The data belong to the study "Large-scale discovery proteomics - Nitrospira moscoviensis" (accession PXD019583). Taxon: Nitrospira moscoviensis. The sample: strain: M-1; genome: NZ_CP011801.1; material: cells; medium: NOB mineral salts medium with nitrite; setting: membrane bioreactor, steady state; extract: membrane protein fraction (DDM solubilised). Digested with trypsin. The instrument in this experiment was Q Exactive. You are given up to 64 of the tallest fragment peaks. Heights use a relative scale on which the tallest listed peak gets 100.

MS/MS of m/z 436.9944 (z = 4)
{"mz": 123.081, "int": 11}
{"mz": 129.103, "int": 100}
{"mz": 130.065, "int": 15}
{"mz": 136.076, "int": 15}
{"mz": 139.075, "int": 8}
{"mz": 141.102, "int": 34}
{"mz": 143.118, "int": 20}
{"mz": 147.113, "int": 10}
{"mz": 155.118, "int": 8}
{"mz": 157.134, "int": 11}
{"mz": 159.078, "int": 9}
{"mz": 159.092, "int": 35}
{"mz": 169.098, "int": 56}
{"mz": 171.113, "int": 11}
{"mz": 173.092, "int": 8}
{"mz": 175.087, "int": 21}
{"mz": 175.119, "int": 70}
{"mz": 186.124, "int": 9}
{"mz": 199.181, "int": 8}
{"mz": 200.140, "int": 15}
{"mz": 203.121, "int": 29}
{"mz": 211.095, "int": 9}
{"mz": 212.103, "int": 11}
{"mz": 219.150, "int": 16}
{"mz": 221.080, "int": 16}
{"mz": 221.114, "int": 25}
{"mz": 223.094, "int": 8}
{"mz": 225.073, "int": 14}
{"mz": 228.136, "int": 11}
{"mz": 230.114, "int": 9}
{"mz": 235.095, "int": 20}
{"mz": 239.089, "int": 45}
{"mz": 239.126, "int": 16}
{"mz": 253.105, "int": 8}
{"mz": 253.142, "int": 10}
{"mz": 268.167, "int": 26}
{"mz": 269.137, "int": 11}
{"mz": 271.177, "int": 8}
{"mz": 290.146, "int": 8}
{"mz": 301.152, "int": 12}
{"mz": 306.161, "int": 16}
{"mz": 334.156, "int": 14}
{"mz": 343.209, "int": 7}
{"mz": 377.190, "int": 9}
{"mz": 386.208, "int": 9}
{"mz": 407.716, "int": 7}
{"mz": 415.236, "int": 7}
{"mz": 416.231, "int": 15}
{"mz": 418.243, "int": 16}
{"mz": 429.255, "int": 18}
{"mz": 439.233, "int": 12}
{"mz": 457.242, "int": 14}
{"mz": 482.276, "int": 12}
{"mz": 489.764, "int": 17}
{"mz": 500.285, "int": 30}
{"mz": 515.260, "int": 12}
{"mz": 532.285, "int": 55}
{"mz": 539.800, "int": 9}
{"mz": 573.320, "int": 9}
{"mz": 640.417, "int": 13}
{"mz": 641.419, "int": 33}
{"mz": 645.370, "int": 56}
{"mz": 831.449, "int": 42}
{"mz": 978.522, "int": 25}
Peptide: AKATGAPAVFWLNKDR
ID confidence: confident
Monoisotopic mass: 1743.9420 Da | Precursor error: +3.7 ppm | Intensity explained: 39% | Bonds covered: 10 of 15 | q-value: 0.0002 | From protein: Isocitrate dehydrogenase [NADP] (idh, A0A0K2G8E9) | Species: Nitrospira moscoviensis | Measured neutral mass: 1743.948 Da | Order not shown by the fragments: A1-K2, T4-A6, P7-V9
Ions assigned:
{"mz": 123.081, "int": 11} ?
{"mz": 129.103, "int": 100} ?
{"mz": 130.065, "int": 15} ?
{"mz": 136.076, "int": 15} ?
{"mz": 139.075, "int": 8} ?
{"mz": 141.102, "int": 34} ?
{"mz": 143.118, "int": 20} ?
{"mz": 147.113, "int": 10} ?
{"mz": 155.118, "int": 8} ?
{"mz": 157.134, "int": 11} ?
{"mz": 159.078, "int": 9} ?
{"mz": 159.092, "int": 35} Imm-W
{"mz": 169.098, "int": 56} ?
{"mz": 171.113, "int": 11} ?
{"mz": 173.092, "int": 8} ?
{"mz": 175.087, "int": 21} ?
{"mz": 175.119, "int": 70} y1
{"mz": 186.124, "int": 9} ?
{"mz": 199.181, "int": 8} ?
{"mz": 200.140, "int": 15} b2
{"mz": 203.121, "int": 29} ?
{"mz": 211.095, "int": 9} ?
{"mz": 212.103, "int": 11} int ATG-H2O
{"mz": 219.150, "int": 16} ?
{"mz": 221.080, "int": 16} ?
{"mz": 221.114, "int": 25} ?
{"mz": 223.094, "int": 8} ?
{"mz": 225.073, "int": 14} ?
{"mz": 228.136, "int": 11} ?
{"mz": 230.114, "int": 9} int ATG
{"mz": 235.095, "int": 20} ?
{"mz": 239.089, "int": 45} ?
{"mz": 239.126, "int": 16} ?
{"mz": 253.105, "int": 8} ?
{"mz": 253.142, "int": 10} ?
{"mz": 268.167, "int": 26} int PAV
{"mz": 269.137, "int": 11} ?
{"mz": 271.177, "int": 8} b3
{"mz": 290.146, "int": 8} y2
{"mz": 301.152, "int": 12} int ATGA
{"mz": 306.161, "int": 16} ?
{"mz": 334.156, "int": 14} ?
{"mz": 343.209, "int": 7} ?
{"mz": 377.190, "int": 9} ?
{"mz": 386.208, "int": 9} ?
{"mz": 407.716, "int": 7} y6-NH3(2+)
{"mz": 415.236, "int": 7} int PAVF
{"mz": 416.231, "int": 15} y6(2+)
{"mz": 418.243, "int": 16} y3
{"mz": 429.255, "int": 18} ?
{"mz": 439.233, "int": 12} ?
{"mz": 457.242, "int": 14} ?
{"mz": 482.276, "int": 12} b6-H2O
{"mz": 489.764, "int": 17} y7(2+)
{"mz": 500.285, "int": 30} b6
{"mz": 515.260, "int": 12} y4-NH3
{"mz": 532.285, "int": 55} y4
{"mz": 539.800, "int": 9} ?
{"mz": 573.320, "int": 9} ?
{"mz": 640.417, "int": 13} ?
{"mz": 641.419, "int": 33} ?
{"mz": 645.370, "int": 56} y5
{"mz": 831.449, "int": 42} y6
{"mz": 978.522, "int": 25} y7